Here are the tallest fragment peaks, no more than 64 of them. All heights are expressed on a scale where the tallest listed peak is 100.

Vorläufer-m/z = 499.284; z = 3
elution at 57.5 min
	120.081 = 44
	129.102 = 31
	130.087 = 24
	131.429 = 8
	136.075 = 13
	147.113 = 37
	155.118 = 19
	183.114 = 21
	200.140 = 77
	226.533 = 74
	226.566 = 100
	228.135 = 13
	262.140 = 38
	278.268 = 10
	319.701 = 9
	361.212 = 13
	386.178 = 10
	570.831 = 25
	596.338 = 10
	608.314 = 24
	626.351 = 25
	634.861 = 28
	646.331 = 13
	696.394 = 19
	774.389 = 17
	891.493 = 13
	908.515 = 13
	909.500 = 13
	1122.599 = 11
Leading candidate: NLQWRPIINVDK (confidence 99%)
Chemical formula: C68H110N20O18
Theoretical neutral mass: 1494.8307 Da
Intensity explained: 45%
Bonds covered: 6 of 11
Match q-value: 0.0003
Peaks accounted for:
	120.081 = 44 [?]
	129.102 = 31 [y1-H2O+]
	130.087 = 24 [y1-NH3+]
	131.429 = 8 [?]
	136.075 = 13 [?]
	147.113 = 37 [y1+]
	155.118 = 19 [?]
	183.114 = 21 [?]
	200.140 = 77 [a2+]
	226.533 = 74 [?]
	226.566 = 100 [?]
	228.135 = 13 [b2+]
	262.140 = 38 [y2+]
	278.268 = 10 [?]
	319.701 = 9 [?]
	361.212 = 13 [y3+]
	386.178 = 10 [?]
	570.831 = 25 [y9++]
	596.338 = 10 [?]
	608.314 = 24 [?]
	626.351 = 25 [y10-NH3++]
	634.861 = 28 [y10++]
	646.331 = 13 [?]
	696.394 = 19 [?]
	774.389 = 17 [?]
	891.493 = 13 [b7-NH3+]
	908.515 = 13 [b7+]
	909.500 = 13 [?]
	1122.599 = 11 [?]
Probable second peptide in the scan: RGGDLFQLGVNYR, 3+, precursor 498.93. Ions: b4+ 386.178, y5+ 608.314, b6+ 646.331, b7+ 774.389

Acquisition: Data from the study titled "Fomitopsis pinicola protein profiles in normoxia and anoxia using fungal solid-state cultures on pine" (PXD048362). Origin (species): Fomitopsis pinicola. Proteolysis: trypsin. Analysis was carried out on Orbitrap Exploris 480.